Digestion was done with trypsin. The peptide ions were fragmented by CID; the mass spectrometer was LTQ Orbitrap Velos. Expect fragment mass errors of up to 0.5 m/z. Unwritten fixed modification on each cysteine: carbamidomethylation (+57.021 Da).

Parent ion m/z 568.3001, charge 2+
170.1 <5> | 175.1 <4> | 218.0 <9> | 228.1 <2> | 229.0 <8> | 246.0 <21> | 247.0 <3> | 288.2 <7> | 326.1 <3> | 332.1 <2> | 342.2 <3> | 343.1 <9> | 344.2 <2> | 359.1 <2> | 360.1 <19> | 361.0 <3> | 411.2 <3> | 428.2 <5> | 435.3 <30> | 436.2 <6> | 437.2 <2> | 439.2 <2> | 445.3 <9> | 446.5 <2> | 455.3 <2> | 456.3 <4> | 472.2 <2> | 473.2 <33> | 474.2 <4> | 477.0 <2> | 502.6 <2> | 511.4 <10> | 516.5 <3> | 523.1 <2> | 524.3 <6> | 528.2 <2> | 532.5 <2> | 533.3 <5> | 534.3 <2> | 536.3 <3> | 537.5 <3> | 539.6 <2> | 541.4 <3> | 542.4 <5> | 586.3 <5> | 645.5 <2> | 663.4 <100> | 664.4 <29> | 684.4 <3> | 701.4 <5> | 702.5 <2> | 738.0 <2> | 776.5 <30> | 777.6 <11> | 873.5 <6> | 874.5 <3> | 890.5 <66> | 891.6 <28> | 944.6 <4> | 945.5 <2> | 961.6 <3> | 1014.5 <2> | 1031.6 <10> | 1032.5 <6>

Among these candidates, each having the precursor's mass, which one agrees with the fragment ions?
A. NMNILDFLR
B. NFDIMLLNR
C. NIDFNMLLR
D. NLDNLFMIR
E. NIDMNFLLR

Answer A: NMNILDFLR.

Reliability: confident
Assigned peaks: y1 (175.1), a2 (218.0), b2-H2O (228.1), b2-NH3 (229.0), b2 (246.0), y2 (288.2), a3 (332.1), b3-H2O (342.2), b3-NH3 (343.1), b3 (360.1), b3 M+1 (361.0), y3 (435.3), y3 M+1 (436.2), b4-H2O (455.3), b4-NH3 (456.3), b4 (473.2), b4 M+1 (474.2), y8++ (511.4), y4-NH3 (533.3), y4-NH3 M+1 (534.3), b5 (586.3), y5 (663.4), y5 M+1 (664.4), b6-NH3 (684.4), b6 (701.4), b6 M+1 (702.5), y6 (776.5), y6 M+1 (777.6), y7-NH3 (873.5), y7-NH3 M+1 (874.5), y7 (890.5), y7 M+1 (891.6), b8 (961.6)